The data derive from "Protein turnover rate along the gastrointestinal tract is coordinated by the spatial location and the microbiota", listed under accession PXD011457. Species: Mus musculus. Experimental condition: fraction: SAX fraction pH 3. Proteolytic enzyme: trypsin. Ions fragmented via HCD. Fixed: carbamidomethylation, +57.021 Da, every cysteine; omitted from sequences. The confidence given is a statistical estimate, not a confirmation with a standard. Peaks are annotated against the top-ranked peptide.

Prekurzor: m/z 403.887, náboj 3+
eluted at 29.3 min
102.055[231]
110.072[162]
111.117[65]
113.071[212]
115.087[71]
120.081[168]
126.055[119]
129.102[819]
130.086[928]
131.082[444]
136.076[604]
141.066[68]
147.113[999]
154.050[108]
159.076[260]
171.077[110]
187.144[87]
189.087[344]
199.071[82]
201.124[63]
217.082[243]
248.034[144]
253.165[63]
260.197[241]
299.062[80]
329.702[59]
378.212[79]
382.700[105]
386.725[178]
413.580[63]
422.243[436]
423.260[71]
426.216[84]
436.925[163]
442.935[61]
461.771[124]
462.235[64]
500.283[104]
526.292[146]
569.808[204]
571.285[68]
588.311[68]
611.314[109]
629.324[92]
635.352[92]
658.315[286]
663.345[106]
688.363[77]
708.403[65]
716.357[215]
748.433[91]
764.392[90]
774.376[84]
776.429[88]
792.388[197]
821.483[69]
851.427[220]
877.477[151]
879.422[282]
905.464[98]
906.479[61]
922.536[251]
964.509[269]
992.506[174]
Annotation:
  147.113 y(1)
  260.197 y(2)
  423.260 y(3)
  708.403 y(5)
  821.483 y(6)
  922.536 y(7)
  461.771 y(7)^2+
  526.292 y(8)^2+
  569.808 y(9)^2+
  159.076 b(2)
  129.102 y(1)-18
  130.086 y(1)-17
  141.066 b(2)-18
  131.082 a(2)
  500.283 int ETLR
  102.055 immonium E
  136.076 immonium Y
Sequence: ASETLREYLK
How sure: very strong
Modified residues: none; Explained intensity: 47%; Backbone bonds with an ion: 8 of 9; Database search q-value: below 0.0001; From protein: Serine/threonine-protein kinase VRK3 (Vrk3, Q8K3G5); Location: 403-412; Taxon: Mus musculus; Order not shown by the fragments: R6-E7